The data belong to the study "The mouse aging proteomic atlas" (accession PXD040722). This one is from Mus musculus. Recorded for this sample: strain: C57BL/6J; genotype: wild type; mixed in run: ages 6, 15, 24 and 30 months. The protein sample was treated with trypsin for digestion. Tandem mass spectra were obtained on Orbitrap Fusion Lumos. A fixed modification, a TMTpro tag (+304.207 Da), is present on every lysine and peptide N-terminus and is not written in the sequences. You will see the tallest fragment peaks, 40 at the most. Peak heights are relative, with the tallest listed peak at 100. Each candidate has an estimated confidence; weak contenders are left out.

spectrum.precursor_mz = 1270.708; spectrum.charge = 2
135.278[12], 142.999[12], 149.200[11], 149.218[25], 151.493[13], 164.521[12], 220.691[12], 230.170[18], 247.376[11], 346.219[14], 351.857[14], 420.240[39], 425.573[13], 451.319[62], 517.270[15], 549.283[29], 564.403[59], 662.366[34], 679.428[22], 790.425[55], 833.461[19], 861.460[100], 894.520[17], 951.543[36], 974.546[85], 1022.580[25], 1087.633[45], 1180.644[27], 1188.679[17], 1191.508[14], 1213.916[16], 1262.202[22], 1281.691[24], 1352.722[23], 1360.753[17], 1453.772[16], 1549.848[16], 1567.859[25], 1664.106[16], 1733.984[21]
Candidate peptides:
1) DELQALLTATGTAGSQDIK - confident
Mods: only the fixed ones
Chemical formula: C97[13C]14H188N24[15N]4O38
Theoretical neutral mass: 2539.3990 Da
Matched intensity: 72%
Source protein: Alpha-1-syntrophin (Snta1, Q61234)
Residues: 271-289
Order not fixed by the main ion series: G11-T12, S15-Q16
Peak identities:
135.278[12] ?, 142.999[12] ?, 149.200[11] ?, 149.218[25] ?, 151.493[13] ?, 164.521[12] ?, 220.691[12] ?, 230.170[18] ?, 247.376[11] ?, 346.219[14] ?, 351.857[14] ?, 420.240[39] b1, 425.573[13] ?, 451.319[62] y1, 517.270[15] ?, 549.283[29] b2, 564.403[59] y2, 662.366[34] b3, 679.428[22] y3, 790.425[55] b4, 833.461[19] ?, 861.460[100] b5, 894.520[17] y5, 951.543[36] y6, 974.546[85] b6, 1022.580[25] y7, 1087.633[45] b7, 1180.644[27] y9, 1188.679[17] b8, 1191.508[14] ?, 1213.916[16] ?, 1262.202[22] parent-NH3(2+), 1281.691[24] y10, 1352.722[23] y11, 1360.753[17] b10, 1453.772[16] y12, 1549.848[16] y13-NH3, 1567.859[25] ?, 1664.106[16] ?, 1733.984[21] ?